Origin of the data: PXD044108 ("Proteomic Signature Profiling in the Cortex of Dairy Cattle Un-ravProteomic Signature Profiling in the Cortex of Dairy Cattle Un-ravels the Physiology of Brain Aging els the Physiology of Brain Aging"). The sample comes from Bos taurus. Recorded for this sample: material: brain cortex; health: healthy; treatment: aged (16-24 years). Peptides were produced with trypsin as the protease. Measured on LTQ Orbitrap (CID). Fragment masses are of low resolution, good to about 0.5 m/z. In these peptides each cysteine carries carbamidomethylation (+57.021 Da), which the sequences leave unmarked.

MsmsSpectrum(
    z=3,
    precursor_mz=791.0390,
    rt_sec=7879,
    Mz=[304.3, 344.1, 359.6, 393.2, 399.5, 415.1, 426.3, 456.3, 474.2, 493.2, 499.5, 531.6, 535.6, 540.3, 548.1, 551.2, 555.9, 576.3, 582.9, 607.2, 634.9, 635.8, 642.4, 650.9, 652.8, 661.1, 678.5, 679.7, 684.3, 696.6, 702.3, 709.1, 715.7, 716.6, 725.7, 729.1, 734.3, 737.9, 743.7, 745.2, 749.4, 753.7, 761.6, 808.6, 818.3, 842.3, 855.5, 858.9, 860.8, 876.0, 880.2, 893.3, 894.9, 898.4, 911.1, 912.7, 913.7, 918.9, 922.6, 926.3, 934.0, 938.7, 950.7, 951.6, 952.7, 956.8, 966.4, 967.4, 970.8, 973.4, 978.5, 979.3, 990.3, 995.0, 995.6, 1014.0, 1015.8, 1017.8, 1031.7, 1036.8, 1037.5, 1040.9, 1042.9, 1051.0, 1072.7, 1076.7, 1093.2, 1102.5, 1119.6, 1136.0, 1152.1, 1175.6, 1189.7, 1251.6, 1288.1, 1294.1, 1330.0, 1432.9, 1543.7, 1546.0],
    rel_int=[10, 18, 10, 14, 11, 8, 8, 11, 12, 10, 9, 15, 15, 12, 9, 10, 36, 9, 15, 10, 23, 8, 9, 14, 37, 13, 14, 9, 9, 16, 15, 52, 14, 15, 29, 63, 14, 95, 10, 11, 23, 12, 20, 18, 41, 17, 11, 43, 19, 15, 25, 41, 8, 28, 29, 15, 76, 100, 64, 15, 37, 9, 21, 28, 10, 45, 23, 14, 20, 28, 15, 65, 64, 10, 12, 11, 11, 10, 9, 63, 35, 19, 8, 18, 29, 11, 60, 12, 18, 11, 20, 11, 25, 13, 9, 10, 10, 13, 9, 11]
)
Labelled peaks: 304.3: y2; 548.1: y4; 709.1: y11(2+); 922.6: y15(2+); 979.3: y16(2+); 1036.8: y17(2+); 1093.2: y18(2+); 729.1: y18(3+); 415.1: b4; 898.4: b8; 912.7: b16(2+)
Interpretation: DALDLQELGDSDKYFIEDER
Certainty: very high, 99%
Competing matches: none in contention
Mass error: +3.7 ppm
Matched intensity: 20%
Bonds covered: 8 of 19
Precursor neutral mass: 2370.095 Da
Order not shown by the fragments: D1-A2, Q6-L8, D10-I16, E17-D18, E19-R20